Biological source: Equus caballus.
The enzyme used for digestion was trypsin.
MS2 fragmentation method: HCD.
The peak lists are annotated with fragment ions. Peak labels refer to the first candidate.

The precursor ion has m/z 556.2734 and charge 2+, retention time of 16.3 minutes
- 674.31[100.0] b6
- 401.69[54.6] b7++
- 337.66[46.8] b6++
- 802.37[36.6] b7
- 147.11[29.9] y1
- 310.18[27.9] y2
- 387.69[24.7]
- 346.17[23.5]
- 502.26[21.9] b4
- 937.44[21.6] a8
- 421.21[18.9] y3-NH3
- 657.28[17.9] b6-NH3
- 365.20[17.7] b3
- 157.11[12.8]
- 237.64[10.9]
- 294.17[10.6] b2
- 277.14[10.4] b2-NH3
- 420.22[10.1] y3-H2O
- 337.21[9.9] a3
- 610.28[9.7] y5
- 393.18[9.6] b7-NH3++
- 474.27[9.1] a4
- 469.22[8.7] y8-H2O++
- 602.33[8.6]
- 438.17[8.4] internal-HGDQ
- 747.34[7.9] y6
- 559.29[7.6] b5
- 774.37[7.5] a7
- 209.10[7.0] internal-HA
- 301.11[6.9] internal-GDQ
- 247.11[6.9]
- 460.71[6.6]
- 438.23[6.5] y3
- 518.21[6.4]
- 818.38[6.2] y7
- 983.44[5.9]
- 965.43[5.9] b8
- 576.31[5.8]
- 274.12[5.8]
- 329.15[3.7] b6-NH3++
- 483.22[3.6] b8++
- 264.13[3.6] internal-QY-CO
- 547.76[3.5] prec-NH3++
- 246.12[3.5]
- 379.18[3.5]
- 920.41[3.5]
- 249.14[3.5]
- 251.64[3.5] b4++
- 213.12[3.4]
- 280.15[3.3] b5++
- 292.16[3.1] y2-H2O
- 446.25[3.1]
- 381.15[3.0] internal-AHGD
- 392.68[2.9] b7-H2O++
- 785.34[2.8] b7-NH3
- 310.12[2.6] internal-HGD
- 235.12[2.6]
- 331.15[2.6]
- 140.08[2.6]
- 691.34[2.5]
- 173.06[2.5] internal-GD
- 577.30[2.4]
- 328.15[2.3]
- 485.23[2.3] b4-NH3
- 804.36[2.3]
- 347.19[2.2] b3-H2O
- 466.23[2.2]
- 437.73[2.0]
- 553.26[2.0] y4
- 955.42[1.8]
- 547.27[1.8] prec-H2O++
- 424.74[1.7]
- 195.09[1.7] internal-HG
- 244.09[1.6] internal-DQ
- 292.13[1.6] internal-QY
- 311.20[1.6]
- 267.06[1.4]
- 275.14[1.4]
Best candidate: RHAHGDQYK
How sure: high, 99%
Modified residues: none; Chemical formula: C47H70N18O14; Calculated monoisotopic mass: 1110.5319 Da; Explained intensity: 78%; Cleavages seen: 7 of 8; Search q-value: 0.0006; Organism: Equus caballus; Peptide ends: one end was not made by the enzyme; Stretches of unproven order: R1-H2